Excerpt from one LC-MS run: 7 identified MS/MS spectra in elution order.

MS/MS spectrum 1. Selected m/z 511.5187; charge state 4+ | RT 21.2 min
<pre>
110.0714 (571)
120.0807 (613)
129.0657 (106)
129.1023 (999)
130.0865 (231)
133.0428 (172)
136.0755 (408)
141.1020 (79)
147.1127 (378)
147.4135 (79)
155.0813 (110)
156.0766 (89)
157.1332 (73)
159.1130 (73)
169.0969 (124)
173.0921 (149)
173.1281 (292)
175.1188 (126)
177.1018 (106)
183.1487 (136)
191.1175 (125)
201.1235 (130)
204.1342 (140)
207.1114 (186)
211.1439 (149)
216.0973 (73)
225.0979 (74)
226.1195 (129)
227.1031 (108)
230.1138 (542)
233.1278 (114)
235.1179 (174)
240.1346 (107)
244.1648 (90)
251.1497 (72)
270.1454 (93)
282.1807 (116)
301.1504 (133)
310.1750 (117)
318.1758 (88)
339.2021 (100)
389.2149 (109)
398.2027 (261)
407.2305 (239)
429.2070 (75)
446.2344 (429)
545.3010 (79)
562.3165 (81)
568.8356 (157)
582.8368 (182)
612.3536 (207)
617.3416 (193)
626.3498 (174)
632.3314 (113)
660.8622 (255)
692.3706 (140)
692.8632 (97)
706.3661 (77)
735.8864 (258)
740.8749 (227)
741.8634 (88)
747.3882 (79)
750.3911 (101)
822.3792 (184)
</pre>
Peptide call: GASLARPGRGGLASC[Carbamidomethyl]SVGANGK
Confidence in the match: 0.99
Precursor error: +0.9 ppm
Residues whose order the peaks leave open: G1-A2, L4-A13
Ions assigned:
| m/z | ion |
|---|---|
| 147.1127 | y1 |
| 204.1342 | y2 |
| 318.1758 | y3 |
| 389.2149 | y4 |
| 446.2344 | y5 |
| 545.3010 | y6 |
| 632.3314 | y7 |
| 129.0657 | b2 |
| 216.0973 | b3 |
| 582.8368 | b13^2+ |
| 626.3498 | b14^2+ |
| 706.3661 | b15^2+ |
| 129.1023 | y1-H2O |
| 130.0865 | y1-NH3 |
| 301.1504 | y3-NH3 |
| 429.2070 | y5-NH3 |
| 270.1454 | b6-NH3^2+ |
| 617.3416 | b14-H2O^2+ |
| 740.8749 | b16-H2O^2+ |
| 133.0428 | C(cam) immonium |

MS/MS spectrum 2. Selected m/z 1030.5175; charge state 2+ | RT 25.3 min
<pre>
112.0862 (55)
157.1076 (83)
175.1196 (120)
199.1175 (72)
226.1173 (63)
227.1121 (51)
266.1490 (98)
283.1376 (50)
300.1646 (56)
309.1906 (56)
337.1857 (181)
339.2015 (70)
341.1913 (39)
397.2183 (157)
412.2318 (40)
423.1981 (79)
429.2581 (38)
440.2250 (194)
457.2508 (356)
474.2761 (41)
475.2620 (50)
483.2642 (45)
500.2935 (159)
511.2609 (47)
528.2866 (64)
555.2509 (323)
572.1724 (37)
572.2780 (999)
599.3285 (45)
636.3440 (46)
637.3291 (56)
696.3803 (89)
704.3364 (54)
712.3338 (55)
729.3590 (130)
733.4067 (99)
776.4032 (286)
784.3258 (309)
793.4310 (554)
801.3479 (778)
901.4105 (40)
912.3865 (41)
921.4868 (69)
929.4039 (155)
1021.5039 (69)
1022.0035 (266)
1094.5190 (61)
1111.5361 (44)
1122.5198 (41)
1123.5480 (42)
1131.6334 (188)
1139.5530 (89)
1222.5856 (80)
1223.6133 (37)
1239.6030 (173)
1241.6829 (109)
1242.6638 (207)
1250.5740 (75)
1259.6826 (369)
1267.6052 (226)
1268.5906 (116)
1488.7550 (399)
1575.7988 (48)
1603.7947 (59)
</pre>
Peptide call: RSAAADGGDQPLQPPAAPGAGR
Confidence in the match: 0.99
Precursor error: +0.5 ppm
Residues whose order the peaks leave open: R1-A5, G7-D9, P11-L12, P18-G21
Ions assigned:
| m/z | ion |
|---|---|
| 175.1196 | y1 |
| 528.2866 | y6 |
| 599.3285 | y7 |
| 696.3803 | y8 |
| 793.4310 | y9 |
| 921.4868 | y10 |
| 1131.6334 | y12 |
| 1259.6826 | y13 |
| 1488.7550 | y16 |
| 457.2508 | b5 |
| 572.2780 | b6 |
| 801.3479 | b9 |
| 929.4039 | b10 |
| 1139.5530 | b12 |
| 1267.6052 | b13 |
| 1603.7947 | b17 |
| 157.1076 | y1-H2O |
| 511.2609 | y6-NH3 |
| 776.4032 | y9-NH3 |
| 1242.6638 | y13-NH3 |
| 227.1121 | b2-NH3 |
| 440.2250 | b5-NH3 |
| 555.2509 | b6-NH3 |
| 784.3258 | b9-NH3 |
| 912.3865 | b10-NH3 |
| 1122.5198 | b12-NH3 |
| 1250.5740 | b13-NH3 |
| 429.2581 | a5 |
| 901.4105 | a10 |
| 1239.6030 | a13 |
| 1021.5039 | parent-H2O^2+ |
| 1022.0035 | parent-NH3^2+ |
| 226.1173 | QP internal |
| 266.1490 | PPA internal |
| 283.1376 | PGAG internal |
| 337.1857 | PPAA internal |
| 339.2015 | QPL internal |
| 112.0862 | R-NH3 immonium |

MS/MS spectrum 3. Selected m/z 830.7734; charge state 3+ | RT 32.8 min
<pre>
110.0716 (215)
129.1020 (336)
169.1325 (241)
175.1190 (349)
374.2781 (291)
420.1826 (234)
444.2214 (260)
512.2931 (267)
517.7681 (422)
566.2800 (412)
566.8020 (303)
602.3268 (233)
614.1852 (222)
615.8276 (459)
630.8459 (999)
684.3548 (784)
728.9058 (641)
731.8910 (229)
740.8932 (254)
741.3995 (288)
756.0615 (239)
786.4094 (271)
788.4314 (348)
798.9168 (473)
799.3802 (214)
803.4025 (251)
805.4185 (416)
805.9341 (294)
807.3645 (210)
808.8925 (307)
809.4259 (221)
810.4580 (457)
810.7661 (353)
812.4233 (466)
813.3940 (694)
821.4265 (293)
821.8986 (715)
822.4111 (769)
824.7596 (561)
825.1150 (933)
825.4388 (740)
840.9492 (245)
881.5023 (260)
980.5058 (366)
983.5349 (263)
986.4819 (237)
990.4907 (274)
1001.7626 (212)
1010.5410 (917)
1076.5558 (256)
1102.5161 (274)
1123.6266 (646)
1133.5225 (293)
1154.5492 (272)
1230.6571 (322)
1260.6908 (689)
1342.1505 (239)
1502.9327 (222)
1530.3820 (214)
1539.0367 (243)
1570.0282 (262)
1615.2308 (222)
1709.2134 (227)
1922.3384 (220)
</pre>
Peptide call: KPNWAHSVNPVHLEAQGIHISR
Confidence in the match: 0.90
Precursor error: -2.3 ppm
Residues whose order the peaks leave open: K1-N9, Q16-I18, H19-S21
Ions assigned:
| m/z | ion |
|---|---|
| 175.1190 | y1 |
| 512.2931 | y4 |
| 810.4580 | y7 |
| 881.5023 | y8 |
| 1010.5410 | y9 |
| 1123.6266 | y10 |
| 1260.6908 | y11 |
| 630.8459 | y11^2+ |
| 728.9058 | y13^2+ |
| 517.7681 | b9^2+ |
| 566.2800 | b10^2+ |
| 1230.6571 | b11 |
| 615.8276 | b11^2+ |
| 684.3548 | b12^2+ |
| 740.8932 | b13^2+ |
| 805.4185 | b14^2+ |
| 840.9492 | b15^2+ |
| 803.4025 | b7-H2O |
| 731.8910 | b13-H2O^2+ |
| 824.7596 | parent-H2O^3+ |
| 825.1150 | parent-NH3^3+ |
| 110.0716 | H immonium |
| 741.3995 | b13^2+ 13C |

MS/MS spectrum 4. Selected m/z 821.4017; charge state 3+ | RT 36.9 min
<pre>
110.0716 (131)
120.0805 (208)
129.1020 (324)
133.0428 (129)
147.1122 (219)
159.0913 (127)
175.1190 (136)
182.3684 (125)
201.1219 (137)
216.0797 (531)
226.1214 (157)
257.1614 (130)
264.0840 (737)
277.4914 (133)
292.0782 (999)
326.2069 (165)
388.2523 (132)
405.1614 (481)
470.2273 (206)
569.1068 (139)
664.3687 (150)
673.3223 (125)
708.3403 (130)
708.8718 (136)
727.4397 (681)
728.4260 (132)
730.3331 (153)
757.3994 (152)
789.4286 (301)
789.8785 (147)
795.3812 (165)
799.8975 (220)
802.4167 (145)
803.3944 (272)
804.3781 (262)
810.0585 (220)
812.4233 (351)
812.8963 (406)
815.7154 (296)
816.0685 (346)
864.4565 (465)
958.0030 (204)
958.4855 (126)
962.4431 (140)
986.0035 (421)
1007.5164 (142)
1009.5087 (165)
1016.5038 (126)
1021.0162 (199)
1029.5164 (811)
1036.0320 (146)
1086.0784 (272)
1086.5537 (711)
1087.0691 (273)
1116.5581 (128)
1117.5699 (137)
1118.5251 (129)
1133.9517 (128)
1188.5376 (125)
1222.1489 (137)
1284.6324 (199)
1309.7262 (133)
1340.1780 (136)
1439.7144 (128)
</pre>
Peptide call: C[Carbamidomethyl]MISGWGNTQEGNATKPELLQK
Confidence in the match: 0.90
Precursor error: +4.2 ppm
Residues whose order the peaks leave open: C1-M2, G5-W6, G7-Q10, E11-K16, P17-L19, L20-Q21
Ions assigned:
| m/z | ion |
|---|---|
| 147.1122 | y1 |
| 388.2523 | y3 |
| 727.4397 | y6 |
| 664.3687 | y12^2+ |
| 864.4565 | y16^2+ |
| 986.0035 | y18^2+ |
| 1029.5164 | y19^2+ |
| 1086.0784 | y20^2+ |
| 292.0782 | b2 |
| 405.1614 | b3 |
| 129.1020 | y1-H2O |
| 257.1614 | y2-H2O |
| 1309.7262 | y12-H2O |
| 1021.0162 | y19-NH3^2+ |
| 133.0428 | a1 |
| 264.0840 | a2 |
| 815.7154 | parent-NH3^3+ |
| 159.0913 | W immonium |

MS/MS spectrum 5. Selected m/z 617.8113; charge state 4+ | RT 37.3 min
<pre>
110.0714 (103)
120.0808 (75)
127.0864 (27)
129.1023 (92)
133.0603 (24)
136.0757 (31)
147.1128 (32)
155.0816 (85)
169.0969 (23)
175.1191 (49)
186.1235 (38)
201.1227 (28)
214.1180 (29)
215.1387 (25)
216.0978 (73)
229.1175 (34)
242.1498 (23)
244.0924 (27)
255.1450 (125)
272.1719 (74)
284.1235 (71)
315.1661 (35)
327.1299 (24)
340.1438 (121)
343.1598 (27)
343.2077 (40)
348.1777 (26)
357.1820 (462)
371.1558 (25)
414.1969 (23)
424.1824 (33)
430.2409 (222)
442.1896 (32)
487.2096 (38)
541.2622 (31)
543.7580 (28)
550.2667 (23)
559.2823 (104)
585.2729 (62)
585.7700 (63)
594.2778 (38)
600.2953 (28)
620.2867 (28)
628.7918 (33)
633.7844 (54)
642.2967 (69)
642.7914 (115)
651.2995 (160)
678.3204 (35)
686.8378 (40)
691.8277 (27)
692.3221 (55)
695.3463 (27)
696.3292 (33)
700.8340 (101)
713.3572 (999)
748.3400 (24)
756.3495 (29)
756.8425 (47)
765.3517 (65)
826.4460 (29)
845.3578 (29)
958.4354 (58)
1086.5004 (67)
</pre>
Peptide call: MAHFKDDLQTNVEIIPGESAPR
Confidence in the match: 0.99
Precursor error: -0.2 ppm
Residues whose order the peaks leave open: M1-H3, K5-D7, P16-G17
Ions assigned:
| m/z | ion |
|---|---|
| 175.1191 | y1 |
| 272.1719 | y2 |
| 343.2077 | y3 |
| 430.2409 | y4 |
| 559.2823 | y5 |
| 713.3572 | y7 |
| 357.1820 | y7^2+ |
| 826.4460 | y8 |
| 340.1438 | b3 |
| 487.2096 | b4 |
| 845.3578 | b7 |
| 958.4354 | b8 |
| 1086.5004 | b9 |
| 543.7580 | b9^2+ |
| 594.2778 | b10^2+ |
| 651.2995 | b11^2+ |
| 700.8340 | b12^2+ |
| 765.3517 | b13^2+ |
| 255.1450 | y2-NH3 |
| 695.3463 | y7-H2O |
| 696.3292 | y7-NH3 |
| 348.1777 | y7-H2O^2+ |
| 585.2729 | b10-H2O^2+ |
| 585.7700 | b10-NH3^2+ |
| 642.2967 | b11-H2O^2+ |
| 642.7914 | b11-NH3^2+ |
| 691.8277 | b12-H2O^2+ |
| 692.3221 | b12-NH3^2+ |
| 756.3495 | b13-H2O^2+ |
| 756.8425 | b13-NH3^2+ |
| 127.0864 | PG-CO internal |
| 155.0816 | PG internal |
| 169.0969 | AP internal |
| 186.1235 | NV-CO internal |
| 201.1227 | DL-CO internal |
| 214.1180 | NV internal |
| 216.0978 | TN internal |
| 229.1175 | DL internal |
| 242.1498 | LQ internal |
| 284.1235 | PGE internal |
| 315.1661 | TNV internal |
| 343.1598 | NVE internal |
| 371.1558 | PGES internal |
| 442.1896 | PGESA internal |
| 110.0714 | H immonium |
| 120.0808 | F immonium |

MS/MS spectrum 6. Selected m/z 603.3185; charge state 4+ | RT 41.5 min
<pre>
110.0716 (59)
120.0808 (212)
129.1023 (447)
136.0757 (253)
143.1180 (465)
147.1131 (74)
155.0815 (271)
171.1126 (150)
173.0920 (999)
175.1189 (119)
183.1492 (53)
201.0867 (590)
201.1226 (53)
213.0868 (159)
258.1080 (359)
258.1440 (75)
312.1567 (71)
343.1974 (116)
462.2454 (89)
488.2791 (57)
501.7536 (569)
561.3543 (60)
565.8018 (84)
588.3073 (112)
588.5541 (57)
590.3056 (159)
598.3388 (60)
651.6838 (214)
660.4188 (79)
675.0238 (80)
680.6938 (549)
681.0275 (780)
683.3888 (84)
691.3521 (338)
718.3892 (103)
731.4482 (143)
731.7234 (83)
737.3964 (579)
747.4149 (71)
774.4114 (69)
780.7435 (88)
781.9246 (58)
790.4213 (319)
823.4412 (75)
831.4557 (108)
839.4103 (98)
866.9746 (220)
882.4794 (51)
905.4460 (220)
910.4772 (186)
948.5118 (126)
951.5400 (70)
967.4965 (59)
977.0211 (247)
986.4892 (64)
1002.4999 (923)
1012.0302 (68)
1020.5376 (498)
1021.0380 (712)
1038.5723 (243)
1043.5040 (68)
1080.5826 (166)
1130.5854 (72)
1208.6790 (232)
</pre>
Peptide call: AEGLSGYAVRYLKPDVTQTWR
Confidence in the match: 0.99
Precursor error: +0.3 ppm
Residues whose order the peaks leave open: A1-E2, R10-L12, T19-W20
Ions assigned:
| m/z | ion |
|---|---|
| 175.1189 | y1 |
| 462.2454 | y3 |
| 590.3056 | y4 |
| 691.3521 | y5 |
| 790.4213 | y6 |
| 905.4460 | y7 |
| 1002.4999 | y8 |
| 501.7536 | y8^2+ |
| 1130.5854 | y9 |
| 565.8018 | y9^2+ |
| 781.9246 | y12^2+ |
| 831.4557 | y13^2+ |
| 866.9746 | y14^2+ |
| 948.5118 | y15^2+ |
| 977.0211 | y16^2+ |
| 651.6838 | y16^3+ |
| 1020.5376 | y17^2+ |
| 680.6938 | y17^3+ |
| 718.3892 | y18^3+ |
| 737.3964 | y19^3+ |
| 201.0867 | b2 |
| 258.1080 | b3 |
| 1012.0302 | y17-NH3^2+ |
| 173.0920 | a2 |
| 143.1180 | GL-CO internal |
| 171.1126 | GL internal |
| 201.1226 | LS internal |
| 213.0868 | PD internal |
| 258.1440 | GLS internal |
| 312.1567 | PDV internal |
| 561.3543 | RYLK internal |
| 136.0757 | Y immonium |
| 681.0275 | y17^3+ 13C |
| 1021.0380 | y17^2+ 13C |

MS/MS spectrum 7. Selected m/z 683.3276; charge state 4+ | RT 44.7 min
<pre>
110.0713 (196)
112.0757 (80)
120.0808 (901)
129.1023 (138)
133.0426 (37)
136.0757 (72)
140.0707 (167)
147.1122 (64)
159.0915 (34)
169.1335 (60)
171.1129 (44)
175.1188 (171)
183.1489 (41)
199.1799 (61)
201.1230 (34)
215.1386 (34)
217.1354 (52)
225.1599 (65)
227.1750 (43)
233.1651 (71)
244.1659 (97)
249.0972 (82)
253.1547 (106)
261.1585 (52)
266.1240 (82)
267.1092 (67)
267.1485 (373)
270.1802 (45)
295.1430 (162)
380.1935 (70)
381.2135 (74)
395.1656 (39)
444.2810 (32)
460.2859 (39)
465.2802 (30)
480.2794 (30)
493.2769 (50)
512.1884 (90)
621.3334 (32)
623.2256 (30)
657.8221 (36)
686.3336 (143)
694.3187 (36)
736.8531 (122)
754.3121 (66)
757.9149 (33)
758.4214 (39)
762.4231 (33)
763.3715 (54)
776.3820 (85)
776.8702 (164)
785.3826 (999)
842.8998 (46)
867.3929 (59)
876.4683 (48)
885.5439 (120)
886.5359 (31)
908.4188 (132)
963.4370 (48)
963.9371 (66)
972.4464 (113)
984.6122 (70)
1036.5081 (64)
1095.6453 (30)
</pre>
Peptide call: FFILEHQMDPTGNFC[Carbamidomethyl]NYRTALR
Confidence in the match: 0.99
Precursor error: -1.1 ppm
Residues whose order the peaks leave open: I3-E5, N13-R18, T19-L21
Ions assigned:
| m/z | ion |
|---|---|
| 175.1188 | y1 |
| 460.2859 | y4 |
| 657.8221 | y10^2+ |
| 686.3336 | y11^2+ |
| 736.8531 | y12^2+ |
| 785.3826 | y13^2+ |
| 842.8998 | y14^2+ |
| 908.4188 | y15^2+ |
| 972.4464 | y16^2+ |
| 694.3187 | y17^3+ |
| 295.1430 | b2 |
| 762.4231 | y6-NH3 |
| 876.4683 | y7-NH3 |
| 1036.5081 | y8-NH3 |
| 776.3820 | y13-H2O^2+ |
| 776.8702 | y13-NH3^2+ |
| 963.4370 | y16-H2O^2+ |
| 963.9371 | y16-NH3^2+ |
| 267.1485 | a2 |
| 199.1799 | IL-CO internal |
| 227.1750 | IL internal |
| 233.1651 | FI-CO internal |
| 249.0972 | EH-H2O internal |
| 261.1585 | FI internal |
| 266.1240 | HQ internal |
| 267.1092 | EH internal |
| 380.1935 | LEH internal |
| 395.1656 | EHQ internal |
| 493.2769 | ILEH internal |
| 512.1884 | HQMD internal |
| 110.0713 | H immonium |
| 120.0808 | F immonium |
| 133.0426 | C(cam) immonium |
| 136.0757 | Y immonium |

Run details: Sample details: run type: standard. Fragmentation by HCD. Source: synthetic peptides.